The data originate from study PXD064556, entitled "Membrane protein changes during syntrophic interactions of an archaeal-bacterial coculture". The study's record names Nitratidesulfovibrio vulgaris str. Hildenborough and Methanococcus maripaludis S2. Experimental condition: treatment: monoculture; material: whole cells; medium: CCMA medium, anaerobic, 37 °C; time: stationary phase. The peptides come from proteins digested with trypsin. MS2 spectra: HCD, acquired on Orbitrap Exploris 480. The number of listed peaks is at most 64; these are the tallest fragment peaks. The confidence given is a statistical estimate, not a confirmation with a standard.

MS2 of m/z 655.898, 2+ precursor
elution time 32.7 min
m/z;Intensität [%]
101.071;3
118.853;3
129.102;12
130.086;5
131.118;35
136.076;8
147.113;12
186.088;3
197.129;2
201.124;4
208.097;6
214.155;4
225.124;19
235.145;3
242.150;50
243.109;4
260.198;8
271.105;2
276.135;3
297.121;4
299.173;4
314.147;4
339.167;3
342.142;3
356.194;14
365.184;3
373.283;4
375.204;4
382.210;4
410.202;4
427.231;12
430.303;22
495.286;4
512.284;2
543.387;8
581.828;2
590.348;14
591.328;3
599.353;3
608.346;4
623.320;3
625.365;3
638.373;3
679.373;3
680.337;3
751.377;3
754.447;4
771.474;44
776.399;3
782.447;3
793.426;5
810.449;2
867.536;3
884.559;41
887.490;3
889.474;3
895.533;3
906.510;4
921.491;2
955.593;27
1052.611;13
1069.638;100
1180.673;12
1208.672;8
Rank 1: LQNALNNLGLLK
Reliability: 99%
Formula: C58H103N17O17; Monoisotopic mass: 1309.7718 Da; Intensity explained: 73%; Species: Methanococcus maripaludis; Neutral mass: 1309.781 Da
Peak annotations:
mz,ion
101.071,immonium Q
129.102,y1-H2O
130.086,y1-NH3
147.113,y1
186.088,int NA
214.155,a2
225.124,b2-NH3
242.150,b2
243.109,int QN
260.198,y2
299.173,int NAL
314.147,int QNA
339.167,b3-NH3
356.194,b3
373.283,y3
410.202,b4-NH3
427.231,b4
430.303,y4
543.387,y5
599.353,y11²⁺
751.377,b7-NH3
754.447,y7-NH3
771.474,y7
867.536,y8-NH3
884.559,y8
955.593,y9
1052.611,y10-NH3
1069.638,y10
1180.673,y11-NH3